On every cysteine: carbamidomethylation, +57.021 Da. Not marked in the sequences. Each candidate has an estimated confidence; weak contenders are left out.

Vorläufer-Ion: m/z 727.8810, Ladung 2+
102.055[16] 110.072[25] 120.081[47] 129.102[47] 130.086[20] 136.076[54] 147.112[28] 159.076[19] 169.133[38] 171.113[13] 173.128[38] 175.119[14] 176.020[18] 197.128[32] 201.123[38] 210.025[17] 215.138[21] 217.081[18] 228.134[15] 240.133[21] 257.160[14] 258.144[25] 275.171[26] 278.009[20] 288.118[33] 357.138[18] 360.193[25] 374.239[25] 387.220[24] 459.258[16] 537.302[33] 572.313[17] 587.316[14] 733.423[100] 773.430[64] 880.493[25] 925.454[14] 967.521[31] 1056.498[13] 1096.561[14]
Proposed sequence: LSGTESFPVYVQK
Match probability: 0.99
Modified residues: none; Calculated monoisotopic mass: 1453.7453 Da; Mass error: +1.5 ppm; Share of listed intensity explained: 75%; Bond coverage: 10 of 12; Residues the ladder does not order: L1-S2, P8-V9
Fragment ions:
- 102.055: imm(E)
- 120.081: imm(F)
- 129.102: y1-H2O
- 130.086: y1-NH3
- 136.076: imm(Y)
- 147.112: y1
- 159.076: internal GT
- 169.133: internal PV-CO
- 173.128: a2
- 197.128: internal PV
- 201.123: b2
- 217.081: internal ES
- 228.134: internal VQ
- 240.133: b3-H2O
- 257.160: y2-H2O
- 258.144: b3
- 275.171: y2
- 288.118: internal GTE
- 360.193: internal PVY
- 374.239: y3
- 459.258: internal PVYV
- 537.302: y4
- 587.316: internal PVYVQ
- 733.423: y6
- 880.493: y7
- 967.521: y8
- 1096.561: y9

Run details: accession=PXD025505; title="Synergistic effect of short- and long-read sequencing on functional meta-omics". Proteins co-extracted from frozen feces (Qiagen AllPrep, APP buffer precipitation); 1 µg run into one SDS gel band, in-gel reduction, alkylation and trypsin digestion; nanoLC-MS/MS with a 120 min gradient on a Q Exactive HF, data-dependent top-10. Recorded for this sample: organism: human gut metagenome; material: feces; clinical group: healthy; extract: protein fraction from sequential DNA/RNA/protein extraction, in-gel tryptic digest. Proteins were digested with trypsin. Spectrometer: Q Exactive HF.